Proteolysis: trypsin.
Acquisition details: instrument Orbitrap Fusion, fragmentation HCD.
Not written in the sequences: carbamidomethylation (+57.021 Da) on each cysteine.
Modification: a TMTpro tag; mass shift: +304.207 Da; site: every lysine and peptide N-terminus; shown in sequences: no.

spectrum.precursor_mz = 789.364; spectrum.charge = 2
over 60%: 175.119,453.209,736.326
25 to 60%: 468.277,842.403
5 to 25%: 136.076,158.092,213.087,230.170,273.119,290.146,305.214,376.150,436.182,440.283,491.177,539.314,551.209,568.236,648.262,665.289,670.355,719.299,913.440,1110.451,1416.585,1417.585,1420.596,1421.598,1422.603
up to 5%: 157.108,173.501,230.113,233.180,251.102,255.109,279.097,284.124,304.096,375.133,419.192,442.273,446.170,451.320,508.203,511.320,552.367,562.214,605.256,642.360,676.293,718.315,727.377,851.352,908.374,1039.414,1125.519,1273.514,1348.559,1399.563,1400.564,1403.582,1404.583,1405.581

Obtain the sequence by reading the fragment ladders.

Precursor m/z = 789.364, charge = 2+, neutral mass = 1576.713 Da.

y series from the C-terminal end, starting value H2O + H+ (19.018):
y1 175.119: +156.101 = R
y2 290.146: +115.027 = D
y3 453.209: +163.063 = Y
y4 568.236: +115.027 = D
y5 665.289: +97.053 = P
y6 736.326: +71.037 = A
y7 851.352: +115.026 = D
y8 908.374: +57.022 = G
y9 1039.414: +131.040 = M
y10 1110.451: +71.037 = A
Taking the last y ion from MH+ leaves 467.27 = Y with the terminal +304.21

Starting from a proton (1.007), the b series reads from the N-terminus:
b1 468.277: +467.270 = Y with the terminal +304.21
b2 539.314: +71.037 = A
b3 670.355: +131.041 = M
b4 727.377: +57.022 = G
b5 842.403: +115.026 = D
b6 913.440: +71.037 = A
b8 1125.519: +212.079 = perhaps D + P (order unknown)
Step from the final b ion to the whole peptide (MH+ - H2O): 434.19 = an unassigned stretch

With a calculated mass of 1576.715 Da, YAMGDAPDYDR is the matched peptide.

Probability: 0.99
Peak labels:
736.33 → y6
453.21 → y3
175.12 → y1
842.40 → b5
468.28 → b1
539.31 → b2
665.29 → y5
213.09 → int PD
440.28 → a1
305.21 → tag ion
491.18 → int PDYD
913.44 → b6
648.26 → y5-NH3
136.08 → Y immonium
273.12 → y2-NH3
1110.45 → y10
436.18 → y3-NH3
158.09 → y1-NH3
551.21 → y4-NH3
670.36 → b3
376.15 → int PDY
290.15 → y2
719.30 → y6-NH3
568.24 → y4
1039.41 → y9
279.10 → int DY
1125.52 → b8
908.37 → y8
284.12 → int DAP
727.38 → b4
375.13 → int AMGD
718.32 → y6-H2O
251.10 → int DY-CO
304.10 → int MGD
642.36 → a3
851.35 → y7
157.11 → y1-H2O
511.32 → a2